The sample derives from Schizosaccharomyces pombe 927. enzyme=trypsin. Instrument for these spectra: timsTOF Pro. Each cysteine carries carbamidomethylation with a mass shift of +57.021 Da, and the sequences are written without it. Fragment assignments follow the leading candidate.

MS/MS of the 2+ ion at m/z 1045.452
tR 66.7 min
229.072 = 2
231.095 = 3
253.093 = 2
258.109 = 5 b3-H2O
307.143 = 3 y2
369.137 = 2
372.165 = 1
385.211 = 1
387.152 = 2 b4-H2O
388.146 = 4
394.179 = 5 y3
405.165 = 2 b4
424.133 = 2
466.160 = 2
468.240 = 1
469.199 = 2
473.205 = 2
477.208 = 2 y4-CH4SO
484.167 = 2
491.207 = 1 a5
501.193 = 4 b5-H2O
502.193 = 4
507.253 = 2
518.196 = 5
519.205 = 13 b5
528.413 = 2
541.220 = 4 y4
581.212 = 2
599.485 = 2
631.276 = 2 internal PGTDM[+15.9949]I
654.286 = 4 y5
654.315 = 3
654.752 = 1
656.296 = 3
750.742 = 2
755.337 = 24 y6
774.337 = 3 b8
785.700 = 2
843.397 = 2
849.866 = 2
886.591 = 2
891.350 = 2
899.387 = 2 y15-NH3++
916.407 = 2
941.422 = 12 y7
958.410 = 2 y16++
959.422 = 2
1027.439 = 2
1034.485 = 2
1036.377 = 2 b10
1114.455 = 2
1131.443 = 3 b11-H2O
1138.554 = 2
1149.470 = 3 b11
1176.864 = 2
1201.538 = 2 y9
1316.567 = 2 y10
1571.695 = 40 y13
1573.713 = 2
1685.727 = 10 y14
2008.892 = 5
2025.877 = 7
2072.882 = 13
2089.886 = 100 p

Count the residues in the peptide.
18 residues long.

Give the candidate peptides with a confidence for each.
SSTENPGTDM[+15.9949]IWTLM[+15.9949]SCK - almost certain, 99%

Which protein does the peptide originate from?
Lanosterol 14-alpha demethylase erg11 (erg11, Q09736), residues 249 to 266.